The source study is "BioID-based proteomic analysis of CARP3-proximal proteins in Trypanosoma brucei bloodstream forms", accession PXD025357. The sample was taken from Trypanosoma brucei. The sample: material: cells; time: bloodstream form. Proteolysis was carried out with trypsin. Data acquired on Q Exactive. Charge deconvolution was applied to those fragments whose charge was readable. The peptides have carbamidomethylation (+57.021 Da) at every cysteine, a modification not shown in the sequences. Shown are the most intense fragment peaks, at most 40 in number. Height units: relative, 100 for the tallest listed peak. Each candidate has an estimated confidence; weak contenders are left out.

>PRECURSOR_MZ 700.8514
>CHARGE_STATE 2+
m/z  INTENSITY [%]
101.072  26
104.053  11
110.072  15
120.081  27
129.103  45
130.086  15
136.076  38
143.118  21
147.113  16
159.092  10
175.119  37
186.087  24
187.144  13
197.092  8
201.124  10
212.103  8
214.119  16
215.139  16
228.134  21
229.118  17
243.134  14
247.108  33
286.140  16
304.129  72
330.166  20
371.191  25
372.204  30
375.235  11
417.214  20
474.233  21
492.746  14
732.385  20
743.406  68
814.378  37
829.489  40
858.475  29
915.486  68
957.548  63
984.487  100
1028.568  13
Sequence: [Formyl]-FAGIGLSNTAEHR [good, 85%]; else something unlisted [speculative, 15%]
Modified residues: formylation on the N-terminus
Formula: C60H93N19O20
Theoretical neutral mass: 1399.6844 Da
Precursor mass error: +2.7 ppm
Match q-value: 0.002
Organism: Trypanosoma brucei
Peak annotations: 110.072 [imm(H)] | 120.081 [imm(F)] | 175.119 [y1] | 228.134 [internal GIG] | 247.108 [b2] | 304.129 [b3] | 417.214 [b4] | 474.233 [b5] | 492.746 [y9^2] | 814.378 [y7] | 984.487 [y9]